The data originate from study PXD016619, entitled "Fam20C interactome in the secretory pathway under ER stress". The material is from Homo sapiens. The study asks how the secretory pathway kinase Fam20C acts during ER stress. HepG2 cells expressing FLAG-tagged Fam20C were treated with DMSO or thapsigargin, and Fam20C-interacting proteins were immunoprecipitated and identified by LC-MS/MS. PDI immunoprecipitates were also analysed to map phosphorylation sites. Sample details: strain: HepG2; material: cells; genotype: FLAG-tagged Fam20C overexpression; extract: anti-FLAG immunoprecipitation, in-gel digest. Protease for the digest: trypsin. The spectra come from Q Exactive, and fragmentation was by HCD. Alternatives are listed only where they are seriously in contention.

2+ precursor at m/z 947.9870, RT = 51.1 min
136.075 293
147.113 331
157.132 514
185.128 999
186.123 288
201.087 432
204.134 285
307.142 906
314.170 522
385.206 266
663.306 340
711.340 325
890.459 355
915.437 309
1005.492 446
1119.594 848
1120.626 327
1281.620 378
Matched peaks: 147.11 = y1 +K | 307.14 = y2 +C(+57.02) | 663.31 = y5 +ENI | 185.13 = b2 +LA | 314.17 = b3 +E | 385.21 = b4 +A | 890.46 = b8 | 1005.49 = b9 +D | 157.13 = a2 | 201.09 = int(AE) | 136.08 = immonium Y
Best hit: LAEAQTYLDKVENIC(+57.02)K [very strong]
PTMs: carbamidomethylation on C15
Elemental formula: C82H135N21O28S
Monoisotopic mass: 1893.9506 Da
Explained intensity: 66%
Bond coverage: 8 of 15
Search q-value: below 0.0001
From protein: Antiviral innate immune response effector IFIT1 (IFIT1, P09914)
Taxon: Homo sapiens
Order taken from the database: L1-A2, Q5-L8, K10-V11, E12-I14